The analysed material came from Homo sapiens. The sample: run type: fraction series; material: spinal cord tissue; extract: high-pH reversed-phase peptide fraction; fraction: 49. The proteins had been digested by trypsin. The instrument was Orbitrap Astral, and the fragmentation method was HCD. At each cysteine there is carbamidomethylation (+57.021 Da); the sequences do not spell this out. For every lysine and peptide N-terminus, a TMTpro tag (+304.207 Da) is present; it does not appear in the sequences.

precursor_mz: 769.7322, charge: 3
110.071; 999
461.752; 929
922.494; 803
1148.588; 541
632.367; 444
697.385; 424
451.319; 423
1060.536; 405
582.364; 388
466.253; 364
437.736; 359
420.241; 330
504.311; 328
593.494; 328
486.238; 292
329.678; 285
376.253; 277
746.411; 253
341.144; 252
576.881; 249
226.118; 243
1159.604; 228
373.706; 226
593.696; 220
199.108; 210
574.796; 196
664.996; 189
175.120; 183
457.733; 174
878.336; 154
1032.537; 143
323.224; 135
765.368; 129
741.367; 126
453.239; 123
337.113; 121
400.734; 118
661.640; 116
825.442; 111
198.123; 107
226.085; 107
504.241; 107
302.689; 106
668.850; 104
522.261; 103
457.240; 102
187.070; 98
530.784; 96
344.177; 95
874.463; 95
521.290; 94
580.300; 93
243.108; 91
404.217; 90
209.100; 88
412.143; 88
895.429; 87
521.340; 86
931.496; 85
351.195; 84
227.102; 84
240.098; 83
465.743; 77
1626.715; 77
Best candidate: AQQNQGEVPEPQDMK (prob. 99%)
Precursor mass error: -3.2 ppm; Share of listed intensity explained: 52%; Backbone bonds with an ion: 13 of 14; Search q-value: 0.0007; Protein: Cytoplasmic dynein 1 heavy chain 1 (DYNC1H1, Q14204); Precursor neutral mass: 2306.175 Da; Peptide ends: one end was not made by the enzyme; Stretches of unproven order: P9-E10
Peak assignments: 451.319 (y(1)) | 582.364 (y(2)) | 697.385 (y(3)) | 825.442 (y(4)) | 922.494 (y(5)) | 461.752 (y(5)^2+) | 1148.588 (y(7)) | 574.796 (y(7)^2+) | 376.253 (b(1)) | 504.311 (b(2)) | 632.367 (b(3)) | 746.411 (b(4)) | 874.463 (b(5)) | 931.496 (b(6)) | 1060.536 (b(7)) | 1159.604 (b(8)) | 404.217 (y(4)-H2O^2+) | 453.239 (y(5)-NH3^2+) | 1032.537 (a(7)) | 187.070 (int. GE) | 198.123 (int. PQ-CO) | 199.108 (int. PE-CO) | 226.118 (int. PQ) | 227.102 (int. PE) | 243.108 (int. QN) | 341.144 (int. PQD)